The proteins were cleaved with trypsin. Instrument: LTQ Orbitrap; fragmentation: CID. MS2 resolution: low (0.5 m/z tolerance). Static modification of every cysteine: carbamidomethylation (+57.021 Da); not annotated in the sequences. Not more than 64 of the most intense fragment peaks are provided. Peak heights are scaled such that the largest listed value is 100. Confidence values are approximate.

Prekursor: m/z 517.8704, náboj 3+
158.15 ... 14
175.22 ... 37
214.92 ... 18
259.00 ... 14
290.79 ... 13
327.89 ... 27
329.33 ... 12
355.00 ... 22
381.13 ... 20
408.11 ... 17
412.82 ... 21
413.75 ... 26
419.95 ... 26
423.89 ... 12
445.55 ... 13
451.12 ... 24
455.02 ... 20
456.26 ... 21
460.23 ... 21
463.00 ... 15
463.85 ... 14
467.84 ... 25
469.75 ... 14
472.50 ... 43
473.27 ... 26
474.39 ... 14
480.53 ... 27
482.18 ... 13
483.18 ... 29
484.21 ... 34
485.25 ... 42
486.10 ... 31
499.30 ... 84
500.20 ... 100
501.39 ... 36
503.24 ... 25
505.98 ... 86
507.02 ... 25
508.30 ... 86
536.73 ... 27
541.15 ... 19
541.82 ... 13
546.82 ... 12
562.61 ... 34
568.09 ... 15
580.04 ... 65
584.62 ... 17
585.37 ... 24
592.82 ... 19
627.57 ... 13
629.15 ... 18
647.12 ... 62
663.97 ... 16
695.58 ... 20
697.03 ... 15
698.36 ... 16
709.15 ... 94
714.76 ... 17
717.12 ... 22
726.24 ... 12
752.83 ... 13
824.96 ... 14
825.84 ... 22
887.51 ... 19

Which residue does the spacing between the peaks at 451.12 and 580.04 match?
The gap amounts to 128.92; the matching residue is glutamate (E) at residue mass 129.04.

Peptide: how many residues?
It contains 13 residues.

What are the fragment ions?
175.22 (y1 +R), 451.12 (y3 +M(+15.99)E), 580.04 (y4 +E), 290.79 (y4++), 709.15 (y5 +E), 419.95 (y6++ +E), 484.21 (y7++ +E), 541.15 (y8++ +N), 647.12 (y10++ +PD), 259.00 (b3 +GSN)

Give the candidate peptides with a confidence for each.
- GSNPDNEEEEM(+15.99)ER, 99%

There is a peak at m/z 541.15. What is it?
You are looking at y8++ at m/z 541.15, which corresponds to the last 8 residues (NEEEEMER), charge 2+.

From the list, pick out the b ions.
b3.

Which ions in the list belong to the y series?
y1, y3, y4, y5, y6, y7, y8 and y10.